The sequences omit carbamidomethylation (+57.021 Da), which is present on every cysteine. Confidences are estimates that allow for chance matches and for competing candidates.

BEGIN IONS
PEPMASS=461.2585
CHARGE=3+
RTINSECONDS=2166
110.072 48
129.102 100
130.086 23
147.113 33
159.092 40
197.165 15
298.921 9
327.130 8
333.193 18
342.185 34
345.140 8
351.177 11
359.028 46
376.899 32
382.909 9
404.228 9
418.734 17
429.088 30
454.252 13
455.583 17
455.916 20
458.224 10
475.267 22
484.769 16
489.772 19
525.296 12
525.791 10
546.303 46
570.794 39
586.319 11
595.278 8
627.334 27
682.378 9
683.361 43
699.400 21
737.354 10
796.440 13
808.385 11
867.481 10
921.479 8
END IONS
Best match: KLGDTALHAAAWK
Confidence: high, 99%
PTMs: none
Elemental formula: C63H100N18O17
Theoretical neutral mass: 1380.7514 Da
Precursor mass error: +1.7 ppm
Matched intensity: 77%
Bond coverage: 11 of 12
Protein: Osteoclast-stimulating factor 1 (OSTF1, Q92882)
Precursor neutral mass: 1380.754 Da
Assigned peaks:
- 110.072: imm(H)
- 129.102: y1-18
- 130.086: y1-17
- 147.113: y1
- 159.092: imm(W)
- 333.193: y2
- 342.185: y6^2
- 345.140: int(GDTA)
- 351.177: int(HAAA)
- 404.228: y3
- 418.734: b8^2
- 454.252: b9^2
- 455.583: prec-17^3
- 455.916: prec-17^3+i
- 475.267: y4
- 484.769: y9^2
- 489.772: b10^2
- 525.296: b11^2
- 546.303: y5
- 570.794: y11^2
- 586.319: b6
- 627.334: y12^2
- 682.378: b7-17
- 683.361: y6
- 699.400: b7
- 796.440: y7
- 867.481: y8

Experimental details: Sampled organism(s): Homo sapiens. Fragmentation was done with HCD.